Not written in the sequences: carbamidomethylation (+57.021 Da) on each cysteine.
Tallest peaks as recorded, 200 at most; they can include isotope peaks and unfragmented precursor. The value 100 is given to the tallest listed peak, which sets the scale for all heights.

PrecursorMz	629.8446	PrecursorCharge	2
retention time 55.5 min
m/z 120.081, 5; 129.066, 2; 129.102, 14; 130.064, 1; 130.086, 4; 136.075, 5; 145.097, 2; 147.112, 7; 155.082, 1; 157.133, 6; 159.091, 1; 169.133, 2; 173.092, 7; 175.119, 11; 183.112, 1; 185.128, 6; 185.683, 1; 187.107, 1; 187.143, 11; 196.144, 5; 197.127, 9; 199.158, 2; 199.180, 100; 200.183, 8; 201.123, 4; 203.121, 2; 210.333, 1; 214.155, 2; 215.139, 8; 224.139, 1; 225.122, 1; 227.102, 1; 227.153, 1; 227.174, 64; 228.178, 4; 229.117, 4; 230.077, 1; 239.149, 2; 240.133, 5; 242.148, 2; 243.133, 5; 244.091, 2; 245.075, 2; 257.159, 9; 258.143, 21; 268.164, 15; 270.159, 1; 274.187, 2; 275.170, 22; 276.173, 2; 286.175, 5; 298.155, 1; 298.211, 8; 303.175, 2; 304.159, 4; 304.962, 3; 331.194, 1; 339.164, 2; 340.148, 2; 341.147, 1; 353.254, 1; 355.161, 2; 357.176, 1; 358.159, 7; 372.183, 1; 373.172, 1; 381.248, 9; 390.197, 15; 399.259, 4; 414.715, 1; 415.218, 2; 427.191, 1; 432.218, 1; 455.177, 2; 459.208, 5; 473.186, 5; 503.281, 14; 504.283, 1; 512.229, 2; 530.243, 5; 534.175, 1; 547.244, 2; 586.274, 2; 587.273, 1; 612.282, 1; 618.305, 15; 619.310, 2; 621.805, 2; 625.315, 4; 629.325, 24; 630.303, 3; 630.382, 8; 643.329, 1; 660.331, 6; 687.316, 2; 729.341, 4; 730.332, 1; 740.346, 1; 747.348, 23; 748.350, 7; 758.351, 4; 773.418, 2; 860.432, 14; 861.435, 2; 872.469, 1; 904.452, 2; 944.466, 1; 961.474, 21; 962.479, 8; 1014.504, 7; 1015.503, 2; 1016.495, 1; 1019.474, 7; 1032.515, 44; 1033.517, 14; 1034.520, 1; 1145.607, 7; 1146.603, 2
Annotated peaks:
199.180  a2
227.174  b2
1032.515  y9
747.348  y6
275.170  y2
258.143  y2-NH3
961.474  y8
390.197  y3
268.164  internal-LAT-H2O
618.305  y5
129.102  y1-H2O
1033.517  y9 iso1
860.432  y7
503.281  y4
187.143  internal-TI-CO
257.159  y2-H2O
381.248  b4-H2O
197.127  internal-TI-H2O
200.183  a2 iso1
962.479  y8 iso1
298.211  b3
215.139  internal-TI
748.350  y6 iso1
358.159  internal-IED
147.112  y1
1014.504  y9-H2O
1145.607  y10
173.092  internal-AT
157.133  internal-LA-CO
185.128  internal-LA
243.133  internal-IE
286.175  internal-LAT
459.208  internal-TIED
473.186  internal-EDLD
229.117  internal-DL
228.178  b2 iso1
399.259  b4
729.341  y6-H2O
201.123  internal-DL-CO
130.086  y1-NH3
861.435  y7 iso1
340.148  internal-IED-H2O
244.091  internal-DQ
245.075  internal-ED
415.218  internal-ATIE
619.310  y5 iso1
1146.603  y10 iso1
1015.503  y9-H2O iso1
145.097  internal-AT-CO
276.173  y2 iso1
373.172  y3-NH3
504.283  y4 iso1
357.176  internal-LDQ
1034.520  y9 iso2
372.183  y3-H2O
155.082  internal-AT-H2O
225.122  internal-IE-H2O
Leading candidate: ILATIEDLDQK
How sure: 99%
Alternative assignments: none
PTMs: none; Formula: C55H95N13O20; Calculated mass: 1257.6816 Da; Precursor mass error: -5.5 ppm; Bonds covered: 10 of 10; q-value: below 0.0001; Source protein: Structural maintenance of chromosomes protein 2 (Smc2, Q8CG48); Position in protein: 1015-1025; Organism: Mus musculus; Measured neutral mass: 1257.675 Da; Stretches of unproven order: none

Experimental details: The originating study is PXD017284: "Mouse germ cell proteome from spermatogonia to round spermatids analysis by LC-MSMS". The origin of the sample is Mus musculus. Digest: trypsin. How were the spectra acquired? On Q Exactive HF, using HCD.